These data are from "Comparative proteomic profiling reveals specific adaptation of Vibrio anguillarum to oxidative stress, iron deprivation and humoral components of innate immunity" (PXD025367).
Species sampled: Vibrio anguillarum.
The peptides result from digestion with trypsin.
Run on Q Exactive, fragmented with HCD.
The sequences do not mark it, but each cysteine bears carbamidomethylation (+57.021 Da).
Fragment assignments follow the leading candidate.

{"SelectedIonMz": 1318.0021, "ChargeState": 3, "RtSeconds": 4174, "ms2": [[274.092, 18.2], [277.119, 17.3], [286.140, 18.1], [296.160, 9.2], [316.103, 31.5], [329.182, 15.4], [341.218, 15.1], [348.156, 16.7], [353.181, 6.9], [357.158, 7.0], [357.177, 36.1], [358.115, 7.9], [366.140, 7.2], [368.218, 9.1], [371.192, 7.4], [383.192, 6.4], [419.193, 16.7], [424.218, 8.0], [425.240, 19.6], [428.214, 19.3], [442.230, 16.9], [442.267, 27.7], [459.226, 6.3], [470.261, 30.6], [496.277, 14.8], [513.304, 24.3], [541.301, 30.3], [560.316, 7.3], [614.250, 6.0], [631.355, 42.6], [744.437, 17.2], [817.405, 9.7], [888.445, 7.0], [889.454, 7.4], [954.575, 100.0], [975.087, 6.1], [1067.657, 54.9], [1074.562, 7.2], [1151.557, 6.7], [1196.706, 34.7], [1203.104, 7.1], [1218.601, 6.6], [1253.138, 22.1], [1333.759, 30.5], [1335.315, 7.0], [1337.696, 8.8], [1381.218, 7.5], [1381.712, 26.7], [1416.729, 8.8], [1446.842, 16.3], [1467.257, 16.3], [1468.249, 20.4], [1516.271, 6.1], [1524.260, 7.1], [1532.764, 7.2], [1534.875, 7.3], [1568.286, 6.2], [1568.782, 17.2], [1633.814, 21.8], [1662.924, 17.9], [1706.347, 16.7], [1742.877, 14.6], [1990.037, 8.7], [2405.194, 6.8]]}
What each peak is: internal FE 277.119; internal GVE 286.140; a4 329.182; internal AFE 348.156; b4 357.177; internal AFEA 419.193; a5 442.267; b5 470.261; a6 513.304; b6 541.301; y5 560.316; y6 631.355; y7 744.437; b8 817.405; b9 888.445; b9 M+1 889.454; y9 954.575; y10 1067.657; y11 1196.706; y21(2+) 1203.104; y12 1333.759; y24(2+) 1337.696; y25(2+) 1381.218; y26(2+) 1416.729; y13 1446.842; y27(2+) 1467.257; y28-NH3(2+) 1524.260; y28(2+) 1532.764; y29(2+) 1568.286; y29(2+) M+1 1568.782; y15 1662.924; y31(2+) 1706.347; y21 2405.194
Peptide call: AGVELAFEAMTASGIVEESAYYESLHELPLIANTVAR (99%)
Mods: none; Molecular formula: C176H275N43O58S; Theoretical neutral mass: 3950.9612 Da; Explained intensity: 65%; Cleavages seen: 19 of 36; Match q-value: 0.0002; Organism: Vibrio anguillarum; Measured neutral mass: 3950.984 Da